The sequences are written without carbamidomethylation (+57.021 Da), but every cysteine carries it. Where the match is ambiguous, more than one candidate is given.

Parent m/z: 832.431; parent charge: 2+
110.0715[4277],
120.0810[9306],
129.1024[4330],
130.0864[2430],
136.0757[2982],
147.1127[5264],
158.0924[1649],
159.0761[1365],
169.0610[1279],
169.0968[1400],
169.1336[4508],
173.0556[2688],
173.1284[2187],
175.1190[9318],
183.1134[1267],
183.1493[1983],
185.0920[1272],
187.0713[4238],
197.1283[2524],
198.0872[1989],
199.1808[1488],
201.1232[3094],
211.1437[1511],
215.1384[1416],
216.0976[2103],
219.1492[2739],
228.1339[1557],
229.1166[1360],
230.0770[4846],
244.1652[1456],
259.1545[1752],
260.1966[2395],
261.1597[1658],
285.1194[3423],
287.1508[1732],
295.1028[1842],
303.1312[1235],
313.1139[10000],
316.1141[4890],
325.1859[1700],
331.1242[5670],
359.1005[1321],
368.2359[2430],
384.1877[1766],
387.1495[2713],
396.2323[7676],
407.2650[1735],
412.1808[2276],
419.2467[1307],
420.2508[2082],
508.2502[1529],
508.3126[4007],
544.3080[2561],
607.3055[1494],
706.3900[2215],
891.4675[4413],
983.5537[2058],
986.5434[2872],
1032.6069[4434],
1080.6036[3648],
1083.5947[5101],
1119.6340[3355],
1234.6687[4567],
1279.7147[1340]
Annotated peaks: y(1) (147.11), y(2) (260.20), y(3) (407.27), y(4) (508.31), y(9) (1032.61), y(10) (1119.63), y(11) (1234.67), b(2) (173.06), b(3) (230.08), b(4) (331.12), y(1)-H2O (129.10), y(1)-NH3 (130.09), b(4)-H2O (313.11), b(5)-H2O (412.18), a(4) (303.13), internal-GGT-H2O (198.09), internal-GGT (216.10), internal-PLN (325.19), F immonium (120.08)
Proposed sequence: N(deam)GGTVDSPLNTVTFLK (0.98)
Intensity explained: 39% | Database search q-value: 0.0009

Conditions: Organisms in this study: Spodoptera frugiperda and Trichoplusia ni. Experimental condition: strain: Sf21; material: cells; extract: tryptic peptides, high pH reversed-phase prefractionated; method: MaxQuant Andromeda peak list, HCD FTMS. The peptides result from digestion with trypsin. Note that fragments of known charge are reported as if singly charged.